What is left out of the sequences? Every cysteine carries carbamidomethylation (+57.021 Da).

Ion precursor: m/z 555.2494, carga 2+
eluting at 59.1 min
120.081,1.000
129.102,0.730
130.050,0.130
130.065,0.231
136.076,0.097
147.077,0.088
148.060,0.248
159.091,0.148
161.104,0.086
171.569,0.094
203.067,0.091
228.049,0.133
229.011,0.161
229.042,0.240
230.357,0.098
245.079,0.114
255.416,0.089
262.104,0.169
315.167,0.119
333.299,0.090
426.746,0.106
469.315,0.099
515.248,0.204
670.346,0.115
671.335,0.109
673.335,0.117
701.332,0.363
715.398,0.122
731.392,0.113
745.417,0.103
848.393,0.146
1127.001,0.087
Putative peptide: KDAEAWFNE - 0.99
Formula: C50H68N12O17; Precursor mass error: +1.5 ppm; Measured neutral mass: 1108.484 Da; Order not shown by the fragments: K1-A3, E4-A5
Annotation:
| m/z | ion |
|---|---|
| 148.06 | y1 |
| 262.10 | y2 |
| 315.17 | b3 |
| 515.25 | b5 |
| 701.33 | b6 |
| 848.39 | b7 |
| 130.05 | y1-H2O |
| 245.08 | y2-NH3 |
| 673.34 | a6 |
| 120.08 | immonium F |
| 159.09 | immonium W |

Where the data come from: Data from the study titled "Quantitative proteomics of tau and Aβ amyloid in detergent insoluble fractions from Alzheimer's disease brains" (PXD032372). Taxon: Homo sapiens. Sample conditions: material: frontal cortex; clinical group: Alzheimer's disease. Enzymatic digestion was performed using Lys-N. Acquired on Orbitrap Eclipse with HCD.